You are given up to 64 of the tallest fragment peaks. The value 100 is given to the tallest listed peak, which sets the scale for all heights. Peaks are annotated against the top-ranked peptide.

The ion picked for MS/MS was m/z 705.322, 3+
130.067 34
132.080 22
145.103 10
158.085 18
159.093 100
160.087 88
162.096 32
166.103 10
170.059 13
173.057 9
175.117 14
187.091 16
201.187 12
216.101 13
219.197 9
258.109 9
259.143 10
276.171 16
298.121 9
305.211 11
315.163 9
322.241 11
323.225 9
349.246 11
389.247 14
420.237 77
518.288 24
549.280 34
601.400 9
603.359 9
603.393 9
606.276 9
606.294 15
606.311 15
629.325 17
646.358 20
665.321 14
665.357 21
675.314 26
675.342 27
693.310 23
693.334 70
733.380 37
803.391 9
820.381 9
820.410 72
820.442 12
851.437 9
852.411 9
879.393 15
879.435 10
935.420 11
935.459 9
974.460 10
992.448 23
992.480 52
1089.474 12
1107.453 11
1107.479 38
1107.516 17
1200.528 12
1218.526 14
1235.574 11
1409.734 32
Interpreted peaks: {"175.117": "y1", "276.171": "y2", "389.247": "y3", "518.288": "y4", "646.358": "y5", "733.380": "y6", "820.410": "y7", "935.459": "y8", "992.480": "y9", "1107.479": "y10", "1235.574": "y11", "420.237": "b1", "549.280": "b2", "606.311": "b3", "693.334": "b4", "259.143": "y2-NH3", "629.325": "y5-NH3", "315.163": "y5-NH3^2", "803.391": "y7-NH3", "974.460": "y9-H2O", "1089.474": "y10-H2O", "1218.526": "y11-NH3", "675.314": "b4-H2O", "173.057": "int(DG)", "258.109": "int(QE)", "159.093": "immonium W", "305.211": "intact tag"}
Hits:
#1 [+304.2054]-DEGSWQDGDSSQEITR | 0.99
Modifications: an iTRAQ 8-plex tag on the N-terminus
Molecular formula: C79[13C]7H132N25[15N]O36
Share of listed intensity explained: 54%
Cleavages seen: 15 of 15
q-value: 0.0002
Protein match: 182 kDa tankyrase-1-binding protein (Tnks1bp1, P58871)
Protein's organism: Mus musculus
Observed mass: 2112.944 Da

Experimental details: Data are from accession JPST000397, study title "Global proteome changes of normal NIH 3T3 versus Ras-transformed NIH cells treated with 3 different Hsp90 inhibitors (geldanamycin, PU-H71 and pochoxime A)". The biological source of the sample is Mus musculus. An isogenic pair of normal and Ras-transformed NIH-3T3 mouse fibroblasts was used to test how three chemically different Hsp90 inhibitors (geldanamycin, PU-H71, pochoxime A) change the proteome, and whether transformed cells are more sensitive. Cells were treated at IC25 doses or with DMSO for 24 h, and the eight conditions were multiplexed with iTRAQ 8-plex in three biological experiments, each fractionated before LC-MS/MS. Conditions of this sample: material: cultured fibroblast cells; time: 24 h treatment; medium: DMEM with 10% fetal bovine serum; mixed in run: normal NIH-3T3 and Ras-transformed NIH-3T3 cells treated with vehicle (DMSO), geldanamycin, PU-H71 or pochoxime A. Digest: trypsin. The measurements were made on TripleTOF 5600.